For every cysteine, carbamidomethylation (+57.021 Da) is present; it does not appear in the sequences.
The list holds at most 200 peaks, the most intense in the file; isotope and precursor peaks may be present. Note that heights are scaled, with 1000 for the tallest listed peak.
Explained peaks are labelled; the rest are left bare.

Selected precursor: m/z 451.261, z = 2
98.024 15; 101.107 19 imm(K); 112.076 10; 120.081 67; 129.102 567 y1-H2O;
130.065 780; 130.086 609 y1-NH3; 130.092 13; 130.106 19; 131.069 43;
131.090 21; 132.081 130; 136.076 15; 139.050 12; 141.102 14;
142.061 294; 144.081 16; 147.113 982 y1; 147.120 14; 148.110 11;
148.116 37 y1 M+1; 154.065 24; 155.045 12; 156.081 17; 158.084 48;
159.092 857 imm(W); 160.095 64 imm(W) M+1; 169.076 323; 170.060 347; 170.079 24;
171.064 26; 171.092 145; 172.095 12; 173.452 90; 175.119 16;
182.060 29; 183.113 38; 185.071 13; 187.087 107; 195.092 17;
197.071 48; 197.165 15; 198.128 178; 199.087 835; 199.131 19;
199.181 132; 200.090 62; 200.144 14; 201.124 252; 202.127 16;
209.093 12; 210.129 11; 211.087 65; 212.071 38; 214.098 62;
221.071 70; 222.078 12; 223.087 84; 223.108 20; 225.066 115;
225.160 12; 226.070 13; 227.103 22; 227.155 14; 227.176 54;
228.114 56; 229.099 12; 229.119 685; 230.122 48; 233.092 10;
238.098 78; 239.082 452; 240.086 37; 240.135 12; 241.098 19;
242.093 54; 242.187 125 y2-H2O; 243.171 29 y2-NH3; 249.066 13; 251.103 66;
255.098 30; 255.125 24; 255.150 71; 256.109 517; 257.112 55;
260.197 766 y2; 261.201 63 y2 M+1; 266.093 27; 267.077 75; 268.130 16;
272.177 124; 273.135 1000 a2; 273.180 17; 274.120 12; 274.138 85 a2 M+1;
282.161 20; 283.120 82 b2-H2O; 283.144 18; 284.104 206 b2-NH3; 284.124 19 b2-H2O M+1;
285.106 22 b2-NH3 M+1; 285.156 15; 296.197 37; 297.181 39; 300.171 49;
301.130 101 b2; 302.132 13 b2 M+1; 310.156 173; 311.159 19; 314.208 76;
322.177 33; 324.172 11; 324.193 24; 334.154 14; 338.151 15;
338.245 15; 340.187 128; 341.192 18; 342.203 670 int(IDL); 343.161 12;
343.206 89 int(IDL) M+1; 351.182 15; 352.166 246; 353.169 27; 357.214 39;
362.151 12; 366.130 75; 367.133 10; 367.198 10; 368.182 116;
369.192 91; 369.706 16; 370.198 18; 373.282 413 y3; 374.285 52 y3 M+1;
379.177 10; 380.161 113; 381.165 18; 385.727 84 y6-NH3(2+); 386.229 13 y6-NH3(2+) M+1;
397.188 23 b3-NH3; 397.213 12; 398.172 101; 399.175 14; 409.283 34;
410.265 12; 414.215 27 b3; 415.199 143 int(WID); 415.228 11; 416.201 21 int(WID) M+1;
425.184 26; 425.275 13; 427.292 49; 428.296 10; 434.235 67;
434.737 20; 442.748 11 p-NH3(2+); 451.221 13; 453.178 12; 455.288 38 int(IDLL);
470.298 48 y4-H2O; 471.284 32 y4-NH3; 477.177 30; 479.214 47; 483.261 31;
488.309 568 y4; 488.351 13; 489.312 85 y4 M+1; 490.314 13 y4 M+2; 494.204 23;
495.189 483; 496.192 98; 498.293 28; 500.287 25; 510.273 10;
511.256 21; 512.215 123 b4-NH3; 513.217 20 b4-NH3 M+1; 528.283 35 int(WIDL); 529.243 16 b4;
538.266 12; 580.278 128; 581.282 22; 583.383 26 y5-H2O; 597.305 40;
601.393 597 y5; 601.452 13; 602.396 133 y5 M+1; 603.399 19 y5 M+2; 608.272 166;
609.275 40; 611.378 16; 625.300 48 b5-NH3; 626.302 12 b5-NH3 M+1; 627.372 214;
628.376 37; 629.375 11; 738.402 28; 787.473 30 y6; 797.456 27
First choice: NWIDLLK, probability 99%
Modified residues: none
Elemental formula: C43H68N10O11
Calculated mass: 900.5069 Da
Backbone bonds with an ion: 6 of 6
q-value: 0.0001
Protein: DNA topoisomerase 1 (topA, D5RCN1)
Position in protein: 543-549
Species: Fusobacterium nucleatum
Measured neutral mass: 900.507 Da

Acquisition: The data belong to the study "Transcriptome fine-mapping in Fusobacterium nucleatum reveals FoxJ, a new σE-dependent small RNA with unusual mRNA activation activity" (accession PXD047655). The biological material was derived from Fusobacterium nucleatum subsp. nucleatum ATCC 23726. Sample conditions: strain: ATCC 23726; material: cells; genome: NZ_CP028109.1. Proteins were proteolysed with trypsin. Recorded with HCD fragmentation (instrument: Orbitrap Fusion).